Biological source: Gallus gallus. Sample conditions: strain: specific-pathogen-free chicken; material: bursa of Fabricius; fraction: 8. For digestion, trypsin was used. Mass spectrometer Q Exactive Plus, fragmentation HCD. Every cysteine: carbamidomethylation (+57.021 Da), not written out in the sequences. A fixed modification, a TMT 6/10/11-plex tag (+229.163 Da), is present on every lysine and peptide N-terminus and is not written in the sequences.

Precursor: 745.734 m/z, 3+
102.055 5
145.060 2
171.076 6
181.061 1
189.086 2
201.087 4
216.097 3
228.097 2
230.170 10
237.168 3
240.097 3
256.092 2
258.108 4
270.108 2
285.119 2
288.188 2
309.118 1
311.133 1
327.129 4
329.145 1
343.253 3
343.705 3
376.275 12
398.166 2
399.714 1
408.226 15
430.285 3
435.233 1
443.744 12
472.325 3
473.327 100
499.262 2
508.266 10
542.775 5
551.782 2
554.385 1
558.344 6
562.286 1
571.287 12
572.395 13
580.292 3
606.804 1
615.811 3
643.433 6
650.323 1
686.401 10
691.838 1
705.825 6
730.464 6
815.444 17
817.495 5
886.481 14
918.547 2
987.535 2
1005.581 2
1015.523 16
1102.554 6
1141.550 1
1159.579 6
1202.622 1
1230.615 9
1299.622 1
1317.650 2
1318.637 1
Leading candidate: LSQQEAESGASTSSAVPK
Reliability: confident
Modifications: only the fixed ones
Theoretical neutral mass: 2234.1796 Da
Backbone bonds with an ion: 17 of 17
From protein: Selenoprotein S (SELENOS, E1C5C5)
Residues: 138-155
Taxon: Gallus gallus
Order taken from the database: none
Ion assignments: y2 at 473.327 | b5 at 815.444 | b7 at 1015.523 | b6 at 886.481 | y3 at 572.395 | y1 at 376.275 | b4 at 686.401 | intact tag at 230.170 | b10 at 1230.615 | b3 at 558.344 | int. ST-H2O at 171.076 | y5 at 730.464 | y4 at 643.433 | b8 at 1102.554 | b9 at 1159.579 | y6 at 817.495 | imm(E) at 102.055 | int. EA at 201.087 | int. QE at 258.108 | int. QE-H2O at 240.097 | int. SQ at 216.097 | b1 at 343.253 | y2++ at 237.168 | b2 at 430.285 | int. ST at 189.086 | b11 at 1317.650 | int. SG at 145.060 | y7 at 918.547 | a7 at 987.535 | y8 at 1005.581 | int. QEA at 329.145 | a10 at 1202.622 | int. QEA-H2O at 311.133 | y3-H2O at 554.385